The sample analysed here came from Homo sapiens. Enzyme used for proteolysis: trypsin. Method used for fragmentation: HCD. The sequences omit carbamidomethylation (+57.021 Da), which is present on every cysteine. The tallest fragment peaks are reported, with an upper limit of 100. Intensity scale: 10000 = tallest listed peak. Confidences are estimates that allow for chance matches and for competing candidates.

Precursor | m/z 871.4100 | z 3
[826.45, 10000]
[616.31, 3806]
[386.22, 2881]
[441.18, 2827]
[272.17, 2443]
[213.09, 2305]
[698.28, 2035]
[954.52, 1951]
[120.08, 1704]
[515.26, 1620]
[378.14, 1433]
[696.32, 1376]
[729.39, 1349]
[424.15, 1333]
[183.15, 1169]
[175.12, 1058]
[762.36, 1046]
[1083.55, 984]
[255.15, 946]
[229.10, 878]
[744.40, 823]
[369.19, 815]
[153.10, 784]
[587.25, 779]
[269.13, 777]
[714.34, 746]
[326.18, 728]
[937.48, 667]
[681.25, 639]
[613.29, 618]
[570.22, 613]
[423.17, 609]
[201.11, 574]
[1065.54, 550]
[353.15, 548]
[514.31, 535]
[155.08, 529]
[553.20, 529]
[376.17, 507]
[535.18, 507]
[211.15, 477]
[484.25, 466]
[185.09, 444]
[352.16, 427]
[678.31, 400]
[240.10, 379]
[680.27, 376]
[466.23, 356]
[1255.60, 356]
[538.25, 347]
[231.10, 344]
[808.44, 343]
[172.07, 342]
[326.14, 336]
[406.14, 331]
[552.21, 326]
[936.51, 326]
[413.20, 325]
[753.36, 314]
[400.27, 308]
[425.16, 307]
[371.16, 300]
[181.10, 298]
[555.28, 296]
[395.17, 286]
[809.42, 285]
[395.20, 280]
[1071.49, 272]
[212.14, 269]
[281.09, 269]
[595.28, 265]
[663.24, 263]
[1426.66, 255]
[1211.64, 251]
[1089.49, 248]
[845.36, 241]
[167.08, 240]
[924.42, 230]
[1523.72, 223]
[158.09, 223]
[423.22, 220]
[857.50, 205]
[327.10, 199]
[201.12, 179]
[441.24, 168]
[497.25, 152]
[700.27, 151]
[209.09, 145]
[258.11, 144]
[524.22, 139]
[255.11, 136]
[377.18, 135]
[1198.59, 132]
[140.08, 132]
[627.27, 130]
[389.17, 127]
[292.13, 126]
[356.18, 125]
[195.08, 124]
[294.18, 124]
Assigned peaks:
y_1 +R	175.12
y_2 +P	272.17
y_3 +N	386.22
y_4 +E	515.26
y_5 +T	616.31
y_6 +L	729.39
y_7 +P	826.45
y_9 +EQ	1083.55
y_11 +GD	1255.60
y_13 +GN	1426.66
y_14 +P	1523.72
y_14 2+	762.36
b_2 +PD	213.09
b_4 +LS	413.20
b_5 +A	484.25
b_6 +E	613.29
b_7 +T	714.34
b_10 +PMF	1089.49
y_1-NH3	158.09
y_2-NH3	255.15
y_3-NH3	369.19
y_4-H2O	497.25
y_7-H2O	808.44
y_7-NH3	809.42
y_8-NH3	937.48
y_9-H2O	1065.54
y_14-H2O 2+	753.36
b_2-H2O	195.08
b_4-H2O	395.20
b_5-H2O	466.23
b_6-H2O	595.28
b_7-H2O	696.32
b_9-H2O	924.42
b_10-H2O	1071.49
a_2	185.09
int. PG	155.08
int. GN	172.07
int. PL-CO	183.15
int. PM-CO	201.11
int. LS	201.12
int. PL	211.15
int. PM	229.10
int. ET	231.10
int. EQ-H2O	240.10
int. EQ	258.11
int. PGN	269.13
int. PMF	376.17
int. SAET	389.17
int. PGNGD	441.18
int. PLTE	441.24
int. PLTEN	555.28
int. PGNGDE	570.22
Imm-F	120.08
Best hit: PDLSAETPMFPGNGDEQPLTENPR - near certain, 99%
Modifications: none; Intensity explained: 70%; Bond coverage: 16 of 23; Protein: Pro-opiomelanocortin (POMC, P01189); Organism: Homo sapiens; Observed mass: 2611.208 Da